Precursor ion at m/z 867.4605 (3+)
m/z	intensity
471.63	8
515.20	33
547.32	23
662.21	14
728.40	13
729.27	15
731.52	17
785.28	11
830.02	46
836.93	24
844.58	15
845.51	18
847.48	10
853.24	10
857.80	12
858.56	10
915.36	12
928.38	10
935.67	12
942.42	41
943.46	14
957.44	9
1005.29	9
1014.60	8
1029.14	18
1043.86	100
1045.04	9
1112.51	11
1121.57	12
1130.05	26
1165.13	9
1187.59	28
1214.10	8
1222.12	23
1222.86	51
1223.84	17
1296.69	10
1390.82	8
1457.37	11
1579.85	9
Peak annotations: 845.51 (y8); 942.42 (y9); 935.67 (y17^2); 1043.86 (y19^2); 1130.05 (y21^2); 515.20 (b3); 731.52 (b5); 844.58 (b6); 915.36 (b7); 830.02 (b13^2); 957.44 (b16^2); 1121.57 (b19^2); 1165.13 (b20^2); 1214.10 (b21^2); 1296.69 (y12-NH3); 1005.29 (b17-H2O^2); 1112.51 (b19-H2O^2); 728.40 (y13-H2O^2 or y20-H2O^3); 943.46 (y9 isotope)
Best hit: [+229.1629]-LGDSELALVC[+57.0215]SQRPASLSQSPR
Confidence in the match: secure
Modifications: a TMT 6/10/11-plex tag on the N-terminus and carbamidomethylation on C10; Formula: C106[13C]4H187N32[15N]O37S; Mass error: +0.2 ppm; Intensity explained: 56%; Bonds covered: 11 of 21; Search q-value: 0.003; Protein: WD repeat-containing protein 91 (Wdr91, Q7TMQ7); Organism: Mus musculus; Measured neutral mass: 2599.360 Da; Stretches of unproven order: G2-D3, S4-E5, L8-R13, A15-S16, L17-Q19

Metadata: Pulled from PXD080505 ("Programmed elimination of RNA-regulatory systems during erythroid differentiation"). Organisms in this study: Homo sapiens and Mus musculus. Experimental condition: material: sorted blood reticulocytes; method: TMT multiplexed, SPS-MS3 with FAIMS; fraction: BPRP fraction 06. enzyme=trypsin. The method of fragmentation was CID. The fragment scans are low resolution (about ±0.5 m/z).